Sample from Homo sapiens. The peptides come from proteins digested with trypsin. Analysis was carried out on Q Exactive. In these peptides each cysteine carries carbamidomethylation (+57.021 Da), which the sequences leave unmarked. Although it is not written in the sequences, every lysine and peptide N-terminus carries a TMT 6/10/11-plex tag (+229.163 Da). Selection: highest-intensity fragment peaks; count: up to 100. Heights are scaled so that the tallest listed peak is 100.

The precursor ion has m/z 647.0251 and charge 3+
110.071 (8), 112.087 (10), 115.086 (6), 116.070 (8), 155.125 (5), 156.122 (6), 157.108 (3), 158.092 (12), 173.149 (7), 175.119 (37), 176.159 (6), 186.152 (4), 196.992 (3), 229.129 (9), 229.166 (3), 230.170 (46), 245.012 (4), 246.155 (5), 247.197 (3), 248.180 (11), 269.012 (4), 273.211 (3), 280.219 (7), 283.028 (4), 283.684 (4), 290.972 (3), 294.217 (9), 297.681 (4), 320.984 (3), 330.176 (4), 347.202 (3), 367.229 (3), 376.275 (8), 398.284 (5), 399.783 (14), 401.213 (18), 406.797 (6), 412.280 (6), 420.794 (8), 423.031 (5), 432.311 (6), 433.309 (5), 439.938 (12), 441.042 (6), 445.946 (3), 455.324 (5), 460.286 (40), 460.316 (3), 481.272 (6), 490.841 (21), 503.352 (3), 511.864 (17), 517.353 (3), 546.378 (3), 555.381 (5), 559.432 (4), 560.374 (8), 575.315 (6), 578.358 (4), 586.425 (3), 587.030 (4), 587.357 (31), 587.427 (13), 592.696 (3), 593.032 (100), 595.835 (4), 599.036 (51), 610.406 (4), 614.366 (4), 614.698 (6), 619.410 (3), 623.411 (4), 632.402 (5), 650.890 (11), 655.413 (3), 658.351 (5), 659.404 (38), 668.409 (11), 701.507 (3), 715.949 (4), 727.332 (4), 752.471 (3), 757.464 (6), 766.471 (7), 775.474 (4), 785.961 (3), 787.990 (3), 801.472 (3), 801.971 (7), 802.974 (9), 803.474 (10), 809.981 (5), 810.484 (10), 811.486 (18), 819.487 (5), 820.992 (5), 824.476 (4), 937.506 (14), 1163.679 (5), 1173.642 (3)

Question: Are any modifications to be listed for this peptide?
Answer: Yes, report phosphorylation on S6 and oxidation on M7.

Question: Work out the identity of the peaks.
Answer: 175.119 y1 +R, 246.155 y2 +A, 347.202 y3 +T, 460.286 y4 +L, 575.315 y5 +D, 587.427 b1 +K, 294.217 b1++, 420.794 b3++ +PR, 157.108 y1-H2O, 158.092 y1-NH3, 229.129 y2-NH3, 330.176 y3-NH3, 658.351 y6-CH4SO, 412.280 b3-NH3++, 460.316 b4-H2O++, 517.353 b5-NH3++, 560.374 b6-H3PO4++, 559.432 a1, 614.366 p-H3PO4+++, 112.087 Imm-R-NH3, 230.170 tag ion, 614.698 p-H3PO4+++ iso1

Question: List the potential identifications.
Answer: KPRPLS(ph)M(ox)DLTAR, secure, 99%

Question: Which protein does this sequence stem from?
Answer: Uncharacterized protein KIAA1671 (KIAA1671, Q9BY89), residues 279 to 290.

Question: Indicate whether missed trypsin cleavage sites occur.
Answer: No site was missed.

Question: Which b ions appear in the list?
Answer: b1 and b3.